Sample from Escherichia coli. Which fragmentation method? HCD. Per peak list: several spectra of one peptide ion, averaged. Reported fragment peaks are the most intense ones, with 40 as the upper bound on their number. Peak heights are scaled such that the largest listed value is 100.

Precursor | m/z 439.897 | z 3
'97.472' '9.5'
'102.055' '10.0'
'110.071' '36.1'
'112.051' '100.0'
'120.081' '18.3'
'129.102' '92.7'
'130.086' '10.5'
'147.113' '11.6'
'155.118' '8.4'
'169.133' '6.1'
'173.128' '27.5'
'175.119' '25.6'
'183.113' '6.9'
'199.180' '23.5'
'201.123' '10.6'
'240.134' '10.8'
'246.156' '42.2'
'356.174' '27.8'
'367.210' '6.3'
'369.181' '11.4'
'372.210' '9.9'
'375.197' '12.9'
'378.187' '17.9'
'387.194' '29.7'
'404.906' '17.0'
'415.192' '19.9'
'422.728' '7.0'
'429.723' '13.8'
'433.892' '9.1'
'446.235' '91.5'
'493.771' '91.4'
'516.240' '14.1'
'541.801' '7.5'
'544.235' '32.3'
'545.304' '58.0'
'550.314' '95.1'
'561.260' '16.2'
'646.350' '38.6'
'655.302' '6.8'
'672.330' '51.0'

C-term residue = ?
That is arginine (R).

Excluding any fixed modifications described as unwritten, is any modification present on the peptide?
No, none.

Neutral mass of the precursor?
Taking the proton mass 1.00728 off the m/z and then multiplying by 3 gives 1316.669 Da.

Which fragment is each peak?
y4 at 446.235, y5 at 545.304, b5 at 672.330, y2 at 246.156, y6 at 646.350, b4 at 544.235, b6²⁺ at 387.194, y1 at 175.119, b3 at 415.192, b6-H2O²⁺ at 378.187, a4 at 516.240, y3 at 375.197, imm E at 102.055, p-H2O³⁺ at 433.892, b5-NH3 at 655.302

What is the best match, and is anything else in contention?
{"REEEKTVAEAR": 0.99}